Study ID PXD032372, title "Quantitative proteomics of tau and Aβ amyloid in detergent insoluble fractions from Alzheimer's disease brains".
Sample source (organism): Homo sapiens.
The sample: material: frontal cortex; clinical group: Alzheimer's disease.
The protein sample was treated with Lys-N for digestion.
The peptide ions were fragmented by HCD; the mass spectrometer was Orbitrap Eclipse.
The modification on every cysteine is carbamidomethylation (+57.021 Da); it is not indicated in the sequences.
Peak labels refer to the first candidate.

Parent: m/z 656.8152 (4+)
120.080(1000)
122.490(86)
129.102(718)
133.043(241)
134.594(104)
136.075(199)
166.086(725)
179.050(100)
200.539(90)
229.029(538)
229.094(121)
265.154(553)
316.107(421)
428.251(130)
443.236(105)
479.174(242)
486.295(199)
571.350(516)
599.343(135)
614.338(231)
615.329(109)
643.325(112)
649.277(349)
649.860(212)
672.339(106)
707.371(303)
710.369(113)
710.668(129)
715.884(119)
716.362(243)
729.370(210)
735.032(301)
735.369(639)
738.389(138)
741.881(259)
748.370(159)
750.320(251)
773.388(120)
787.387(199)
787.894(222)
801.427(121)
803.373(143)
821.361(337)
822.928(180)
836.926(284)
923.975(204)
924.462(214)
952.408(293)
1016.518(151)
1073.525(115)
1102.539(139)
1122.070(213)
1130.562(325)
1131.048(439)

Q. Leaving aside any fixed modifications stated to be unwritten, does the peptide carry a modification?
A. Modifications to report: none.

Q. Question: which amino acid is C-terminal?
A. C = cysteine.

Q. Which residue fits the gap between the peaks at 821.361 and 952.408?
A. They sit 131.047 apart, and that matches methionine (M) (residue mass 131.040).

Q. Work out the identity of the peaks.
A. immonium C(cam) 133.04, immonium Y 136.08, y1 179.05, y2 316.11, y3 479.17, b5 599.34, b11++ 614.34, y5 649.28, b12++ 649.86, b13++ 707.37, y6 750.32, b14++ 787.39, b14++ iso1 787.89, y7 821.36, b15++ 836.93, y8 952.41, b20++ 1073.53

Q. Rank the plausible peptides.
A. KLDELGSKGLWADCVMATGLYHC
Confidence: 99%
Could also be: n/a

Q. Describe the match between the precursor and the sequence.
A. The calculated m/z equals 656.8131; accordingly, the error equals +3.2 ppm.

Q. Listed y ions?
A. y1, y2, y3, y5, y6, y7 and y8.

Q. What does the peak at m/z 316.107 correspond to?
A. The peak at m/z 316.107 belongs to y2, i.e. the last 2 residues (HC), charge 1+.

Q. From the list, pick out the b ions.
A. b5, b11, b12, b13, b14, b15 and b20.